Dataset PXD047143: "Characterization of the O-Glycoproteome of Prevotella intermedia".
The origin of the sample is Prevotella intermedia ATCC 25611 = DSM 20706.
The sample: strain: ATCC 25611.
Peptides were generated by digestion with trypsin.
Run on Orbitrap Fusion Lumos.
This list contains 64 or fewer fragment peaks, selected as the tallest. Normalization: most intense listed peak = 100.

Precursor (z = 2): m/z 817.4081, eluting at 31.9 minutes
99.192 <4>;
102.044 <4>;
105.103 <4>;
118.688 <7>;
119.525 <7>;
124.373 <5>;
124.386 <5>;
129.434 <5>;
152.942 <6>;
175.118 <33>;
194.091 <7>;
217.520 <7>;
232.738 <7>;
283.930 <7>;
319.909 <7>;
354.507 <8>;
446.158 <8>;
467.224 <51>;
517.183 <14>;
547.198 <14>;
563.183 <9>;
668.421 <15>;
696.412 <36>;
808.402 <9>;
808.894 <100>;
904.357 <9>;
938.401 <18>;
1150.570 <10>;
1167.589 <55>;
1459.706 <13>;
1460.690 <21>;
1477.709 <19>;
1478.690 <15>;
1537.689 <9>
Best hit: RQLNALPQMDYER 90%
PTMs: none | Elemental formula: C69H112N22O22S | Calculated monoisotopic mass: 1632.8042 Da | Intensity explained: 69% | Backbone bonds with an ion: 4 of 12 | Precursor neutral mass: 1632.802 Da | Stretches of unproven order: Q2-L6, P7-D10, Y11-E12
Peaks accounted for: {"y1": 175.12, "y3": 467.22, "a6": 668.42, "b6": 696.41, "parent-18(2+)": 808.40, "parent-17(2+)": 808.89, "y7": 938.40, "b10-17": 1150.57, "b10": 1167.59, "b12": 1459.71, "y12-17": 1460.69, "y12": 1477.71}